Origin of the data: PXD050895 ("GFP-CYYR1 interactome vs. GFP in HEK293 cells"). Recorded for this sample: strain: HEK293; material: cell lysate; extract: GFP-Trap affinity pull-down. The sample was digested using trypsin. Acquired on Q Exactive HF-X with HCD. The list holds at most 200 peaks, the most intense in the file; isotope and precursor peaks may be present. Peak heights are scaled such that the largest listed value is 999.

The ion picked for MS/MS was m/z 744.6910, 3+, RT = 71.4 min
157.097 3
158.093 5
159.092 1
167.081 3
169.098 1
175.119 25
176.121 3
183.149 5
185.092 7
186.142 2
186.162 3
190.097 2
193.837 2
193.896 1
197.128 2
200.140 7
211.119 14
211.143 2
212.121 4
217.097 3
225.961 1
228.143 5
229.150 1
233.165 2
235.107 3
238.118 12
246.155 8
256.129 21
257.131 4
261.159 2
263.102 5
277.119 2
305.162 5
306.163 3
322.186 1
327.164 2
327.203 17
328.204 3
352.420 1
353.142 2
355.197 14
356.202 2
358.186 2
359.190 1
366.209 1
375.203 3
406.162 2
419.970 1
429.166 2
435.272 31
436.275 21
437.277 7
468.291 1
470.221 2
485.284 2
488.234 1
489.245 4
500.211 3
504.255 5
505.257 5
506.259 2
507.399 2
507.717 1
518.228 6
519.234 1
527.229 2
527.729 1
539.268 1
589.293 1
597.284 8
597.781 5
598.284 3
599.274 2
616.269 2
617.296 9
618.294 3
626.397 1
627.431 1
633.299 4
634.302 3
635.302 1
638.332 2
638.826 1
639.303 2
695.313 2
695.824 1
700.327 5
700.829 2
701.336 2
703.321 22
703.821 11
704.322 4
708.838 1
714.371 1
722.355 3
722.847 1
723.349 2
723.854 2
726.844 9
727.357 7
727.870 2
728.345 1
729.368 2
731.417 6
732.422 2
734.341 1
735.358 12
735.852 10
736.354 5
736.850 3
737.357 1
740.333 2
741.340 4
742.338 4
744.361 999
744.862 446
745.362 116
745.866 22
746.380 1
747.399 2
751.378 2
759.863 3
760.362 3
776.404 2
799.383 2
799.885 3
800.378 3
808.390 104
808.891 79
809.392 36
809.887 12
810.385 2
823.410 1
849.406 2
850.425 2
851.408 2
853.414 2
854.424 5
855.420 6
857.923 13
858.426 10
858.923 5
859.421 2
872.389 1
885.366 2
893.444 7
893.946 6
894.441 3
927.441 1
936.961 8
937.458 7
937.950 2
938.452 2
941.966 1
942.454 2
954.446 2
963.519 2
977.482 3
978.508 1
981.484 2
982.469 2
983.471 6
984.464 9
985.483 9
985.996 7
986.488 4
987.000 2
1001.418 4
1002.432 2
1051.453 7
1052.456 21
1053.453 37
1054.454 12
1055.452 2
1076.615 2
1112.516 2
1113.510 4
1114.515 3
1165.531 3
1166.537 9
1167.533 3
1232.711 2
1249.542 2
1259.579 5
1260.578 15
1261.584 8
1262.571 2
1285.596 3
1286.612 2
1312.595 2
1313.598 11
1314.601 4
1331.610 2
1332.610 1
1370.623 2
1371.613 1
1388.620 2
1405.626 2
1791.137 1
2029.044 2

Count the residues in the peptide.
Residue count: 20.

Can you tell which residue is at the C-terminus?
Arginine [R].

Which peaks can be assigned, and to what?
y14²⁺ 808.39, y14²⁺ 13C 808.89, y14²⁺ 13C2 809.39, y1 175.12, y12²⁺ 703.32, internal PSA 256.13, internal PSAV 355.20, y15²⁺ 857.92, y14²⁺ 13C3 809.89, internal PSA-H2O 238.12, y12²⁺ 13C 703.82, y15²⁺ 13C 858.43, b6 617.30, y18²⁺ 985.48, y17²⁺ 936.96, y2 246.16, y10²⁺ 597.28, y17²⁺ 13C 937.46, y16²⁺ 893.44, y16²⁺ 13C 893.95, y6 731.42, b5 518.23, y15²⁺ 13C2 858.92, y10²⁺ 13C 597.78, y1-NH3 158.09, b2 263.10, y12²⁺ 13C2 704.32, y8²⁺ 489.25, internal PSA 13C 257.13, y8 977.48, y1 13C 176.12, y10²⁺ 13C2 598.28, y3 375.20, y16²⁺ 13C2 894.44, a2 235.11, b6 13C 618.29, y14-NH3²⁺ 799.89, y13²⁺ 13C 760.36, b5-H2O 500.21, y13²⁺ 759.86, y15-NH3²⁺ 849.41, y14-H2O²⁺ 799.38, y15²⁺ 13C3 859.42, y6 13C 732.42, y12 1405.63, y12-NH3 1388.62, internal PSAV 13C 356.20, b6-H2O 599.27, y6²⁺ 366.21, b5 13C 519.23

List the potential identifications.
FDPSAVPLPDTDMDSLREAR
Probability: 0.99
Lower-ranked matches: n/a
Likely interfering peptide: ARFEELCSDLFR, charge 2, m/z 743.36; its peaks: b2 228.14, y2 322.19, y3 435.27, b4 504.26, b5 633.30, b6 746.38, y8 982.47, b9 1051.45